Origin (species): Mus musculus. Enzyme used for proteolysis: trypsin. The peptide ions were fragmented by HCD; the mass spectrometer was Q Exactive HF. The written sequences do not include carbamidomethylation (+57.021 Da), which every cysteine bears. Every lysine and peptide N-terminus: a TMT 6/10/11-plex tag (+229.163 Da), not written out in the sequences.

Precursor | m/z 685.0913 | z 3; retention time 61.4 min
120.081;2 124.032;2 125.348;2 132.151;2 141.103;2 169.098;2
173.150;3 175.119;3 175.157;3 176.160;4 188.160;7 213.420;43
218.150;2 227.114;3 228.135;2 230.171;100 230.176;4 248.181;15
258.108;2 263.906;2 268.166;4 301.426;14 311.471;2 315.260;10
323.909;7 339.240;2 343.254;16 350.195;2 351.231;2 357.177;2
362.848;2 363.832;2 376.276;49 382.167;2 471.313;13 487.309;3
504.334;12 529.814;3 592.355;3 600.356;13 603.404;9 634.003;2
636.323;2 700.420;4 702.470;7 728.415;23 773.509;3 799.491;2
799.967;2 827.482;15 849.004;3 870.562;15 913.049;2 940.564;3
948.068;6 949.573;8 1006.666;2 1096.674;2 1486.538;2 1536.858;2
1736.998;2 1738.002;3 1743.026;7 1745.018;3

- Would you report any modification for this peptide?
  No modification to report.

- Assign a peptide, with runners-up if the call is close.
  1. LQEQVLSRPAVVQK | firm, 99%

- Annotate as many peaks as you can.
  230.17 -> whole tag, 376.28 -> y1, 728.42 -> b4, 343.25 -> b1, 870.56 -> y6, 827.48 -> b5, 600.36 -> b3, 471.31 -> b2, 504.33 -> y2, 315.26 -> a1, 603.40 -> y3, 702.47 -> y4, 268.17 -> internal PAV, 700.42 -> a4, 940.56 -> b6, 592.36 -> b8^2, 773.51 -> y5, 487.31 -> y2-NH3, 1096.67 -> y8-NH3, 799.49 -> a5, 357.18 -> internal EQV